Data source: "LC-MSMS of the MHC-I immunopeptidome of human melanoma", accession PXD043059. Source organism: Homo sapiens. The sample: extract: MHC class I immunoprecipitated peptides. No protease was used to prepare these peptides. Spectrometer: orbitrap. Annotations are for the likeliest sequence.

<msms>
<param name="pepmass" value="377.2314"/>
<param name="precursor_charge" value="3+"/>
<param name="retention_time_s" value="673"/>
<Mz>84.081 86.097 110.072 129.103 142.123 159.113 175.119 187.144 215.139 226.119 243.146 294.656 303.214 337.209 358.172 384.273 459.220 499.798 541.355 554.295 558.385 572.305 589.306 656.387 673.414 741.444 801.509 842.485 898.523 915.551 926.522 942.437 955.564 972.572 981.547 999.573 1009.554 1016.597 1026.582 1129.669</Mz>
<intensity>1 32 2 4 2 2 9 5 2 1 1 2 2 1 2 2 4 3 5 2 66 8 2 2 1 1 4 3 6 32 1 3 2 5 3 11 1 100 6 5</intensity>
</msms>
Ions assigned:
- 175.12: y1 +R
- 303.21: y2 +K
- 558.39: y4 +VR
- 673.41: y5 +D
- 337.21: y5^2+
- 801.51: y6 +K
- 915.55: y7 +N
- 1016.60: y8 +T
- 215.14: b2 +IT
- 572.31: b5 +NKD
- 955.56: b8 +VRK
- 541.36: y4-NH3
- 656.39: y5-NH3
- 898.52: y7-NH3
- 999.57: y8-NH3
- 499.80: y8-H2O^2+
- 554.30: b5-H2O
- 187.14: a2
- 243.15: int(NK)
- 358.17: int(NKD)
- 384.27: int(VRK)
- 459.22: int(TNKD)
- 84.08: immonium K-NH3
- 86.10: immonium L/I
Call: ITNKDVRKR, probability 99%
Mods: none
Formula: C47H88N18O14
Matched intensity: 87%
Observed mass: 1128.672 Da